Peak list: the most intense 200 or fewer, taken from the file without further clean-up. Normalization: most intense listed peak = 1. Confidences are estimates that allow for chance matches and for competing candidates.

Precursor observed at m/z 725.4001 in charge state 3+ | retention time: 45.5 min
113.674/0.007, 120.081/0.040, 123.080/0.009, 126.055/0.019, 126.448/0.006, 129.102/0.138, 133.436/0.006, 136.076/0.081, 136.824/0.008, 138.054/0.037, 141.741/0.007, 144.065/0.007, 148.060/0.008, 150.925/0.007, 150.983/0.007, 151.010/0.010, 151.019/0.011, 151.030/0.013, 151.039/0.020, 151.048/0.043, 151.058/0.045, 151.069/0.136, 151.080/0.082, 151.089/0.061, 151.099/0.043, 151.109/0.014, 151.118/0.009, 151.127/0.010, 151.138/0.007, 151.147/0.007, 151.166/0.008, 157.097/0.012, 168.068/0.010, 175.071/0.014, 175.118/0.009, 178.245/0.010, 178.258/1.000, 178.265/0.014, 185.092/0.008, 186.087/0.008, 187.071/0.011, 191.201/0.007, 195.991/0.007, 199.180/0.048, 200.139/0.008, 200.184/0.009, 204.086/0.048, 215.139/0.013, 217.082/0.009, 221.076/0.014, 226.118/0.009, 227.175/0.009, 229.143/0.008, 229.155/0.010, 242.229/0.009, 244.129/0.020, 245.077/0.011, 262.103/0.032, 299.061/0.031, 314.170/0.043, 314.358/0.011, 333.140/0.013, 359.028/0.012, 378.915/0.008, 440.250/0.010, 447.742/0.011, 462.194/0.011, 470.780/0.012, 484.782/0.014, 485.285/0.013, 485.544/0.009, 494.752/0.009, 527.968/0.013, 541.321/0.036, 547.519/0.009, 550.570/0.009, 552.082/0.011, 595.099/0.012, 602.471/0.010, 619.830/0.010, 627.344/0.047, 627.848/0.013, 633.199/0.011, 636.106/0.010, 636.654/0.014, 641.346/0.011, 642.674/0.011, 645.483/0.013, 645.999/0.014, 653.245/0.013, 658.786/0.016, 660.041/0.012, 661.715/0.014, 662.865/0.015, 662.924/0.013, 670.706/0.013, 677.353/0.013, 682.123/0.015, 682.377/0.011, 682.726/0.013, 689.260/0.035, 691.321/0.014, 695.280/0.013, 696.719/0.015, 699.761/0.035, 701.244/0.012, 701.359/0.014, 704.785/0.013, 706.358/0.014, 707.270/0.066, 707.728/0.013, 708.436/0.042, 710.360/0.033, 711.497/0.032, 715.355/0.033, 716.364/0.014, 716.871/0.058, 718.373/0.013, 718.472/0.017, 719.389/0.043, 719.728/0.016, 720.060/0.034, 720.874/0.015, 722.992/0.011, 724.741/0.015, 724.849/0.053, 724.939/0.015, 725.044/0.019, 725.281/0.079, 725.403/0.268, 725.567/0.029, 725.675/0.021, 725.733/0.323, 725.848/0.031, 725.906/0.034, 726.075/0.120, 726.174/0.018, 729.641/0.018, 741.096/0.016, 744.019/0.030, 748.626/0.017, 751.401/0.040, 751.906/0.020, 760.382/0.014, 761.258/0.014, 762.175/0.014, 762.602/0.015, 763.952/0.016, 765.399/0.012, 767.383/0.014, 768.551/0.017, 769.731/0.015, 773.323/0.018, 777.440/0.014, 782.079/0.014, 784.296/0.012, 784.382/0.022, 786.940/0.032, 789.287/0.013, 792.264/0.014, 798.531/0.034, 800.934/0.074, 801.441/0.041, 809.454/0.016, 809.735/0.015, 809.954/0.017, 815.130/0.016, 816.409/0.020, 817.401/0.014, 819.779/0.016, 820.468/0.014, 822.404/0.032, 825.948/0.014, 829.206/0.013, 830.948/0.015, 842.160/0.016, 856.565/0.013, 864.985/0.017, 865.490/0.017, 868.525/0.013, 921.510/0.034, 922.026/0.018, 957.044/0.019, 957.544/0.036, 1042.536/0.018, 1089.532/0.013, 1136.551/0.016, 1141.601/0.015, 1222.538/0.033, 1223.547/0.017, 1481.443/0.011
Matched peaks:
mz,ion
148.060,y1
262.103,y2
333.140,y3
921.510,y8
185.092,b2
484.782,b8(2+)
541.321,b9(2+)
627.344,b11(2+)
751.401,b13(2+)
800.934,b14(2+)
864.985,b15(2+)
957.044,b17(2+)
245.077,y2-NH3
922.026,y16-H2O(2+)
157.097,a2
719.389,parent-H2O(3+)
725.403,parent(3+)
120.081,imm F
485.285,b8(2+) M+1
627.848,b11(2+) M+1
719.728,parent-H2O(3+) M+1
720.060,parent-H2O(3+) M+2
725.733,parent(3+) M+1
726.075,parent(3+) M+2
751.906,b13(2+) M+1
801.441,b14(2+) M+1
865.490,b15(2+) M+1
957.544,b17(2+) M+1
Proposed peptides:
1. SPEEKRKIIGDTFVKIANE, 90%
Elemental formula: C96H160N26O31; Theoretical neutral mass: 2173.1743 Da; Mass error: +1.9 ppm; Bonds covered: 10 of 18; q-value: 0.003; Protein: GMP synthase [glutamine-hydrolyzing] (GMPS, P49915); Position in protein: 332-350

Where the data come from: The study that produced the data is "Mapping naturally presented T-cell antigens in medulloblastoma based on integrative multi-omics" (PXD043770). The sample was obtained from Homo sapiens. Recorded for this sample: material: brain tumor tissue; clinical group: medulloblastoma; extract: HLA class II immunoprecipitation (Tü39 and L243). Proteolytic digestion was not part of the sample preparation. The peptide ions were fragmented by HCD; the mass spectrometer was Orbitrap Fusion Lumos.